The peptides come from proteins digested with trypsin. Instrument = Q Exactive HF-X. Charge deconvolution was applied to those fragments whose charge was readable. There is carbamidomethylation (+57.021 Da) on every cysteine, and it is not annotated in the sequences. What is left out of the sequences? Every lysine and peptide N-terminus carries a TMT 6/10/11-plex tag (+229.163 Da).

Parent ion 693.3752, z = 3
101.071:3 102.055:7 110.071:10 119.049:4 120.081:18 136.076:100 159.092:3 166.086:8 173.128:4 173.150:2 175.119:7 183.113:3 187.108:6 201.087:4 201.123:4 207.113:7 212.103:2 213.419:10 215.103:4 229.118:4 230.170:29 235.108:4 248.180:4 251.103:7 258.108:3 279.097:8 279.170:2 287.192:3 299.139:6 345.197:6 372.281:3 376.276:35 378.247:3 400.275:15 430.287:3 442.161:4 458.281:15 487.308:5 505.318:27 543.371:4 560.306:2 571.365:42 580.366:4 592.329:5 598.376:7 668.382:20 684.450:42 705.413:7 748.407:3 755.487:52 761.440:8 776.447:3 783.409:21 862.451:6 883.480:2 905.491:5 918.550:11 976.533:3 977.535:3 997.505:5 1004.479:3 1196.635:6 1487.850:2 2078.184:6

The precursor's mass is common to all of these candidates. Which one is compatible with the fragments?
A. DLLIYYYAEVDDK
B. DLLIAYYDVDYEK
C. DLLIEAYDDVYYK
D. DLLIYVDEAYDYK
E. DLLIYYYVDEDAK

B, i.e. DLLIAYYDVDYEK. The b and y ions that match come to 6 for A, 12 for B, 5 for C, 5 for D and 6 for E.

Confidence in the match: 99%
Labelled peaks:
| m/z | ion |
|---|---|
| 136.076 | Y immonium |
| 755.487 | b5 |
| 684.450 | b4 |
| 571.365 | b3 |
| 376.276 | y1 |
| 230.170 | whole tag |
| 505.318 | y2 |
| 783.409 | y4 |
| 668.382 | y3 |
| 458.281 | b2 |
| 918.550 | b6 |
| 279.097 | YD internal |
| 251.103 | YD-CO internal |
| 207.113 | AY-CO internal |
| 102.055 | E immonium |
| 345.197 | b1 |
| 1196.635 | b8 |
| 187.108 | DV-CO internal |
| 487.308 | y2-H2O |
| 997.505 | y6 |
| 543.371 | a3 |
| 442.161 | YYD internal |
| 215.103 | DV internal |
| 235.108 | AY internal |
| 430.287 | a2 |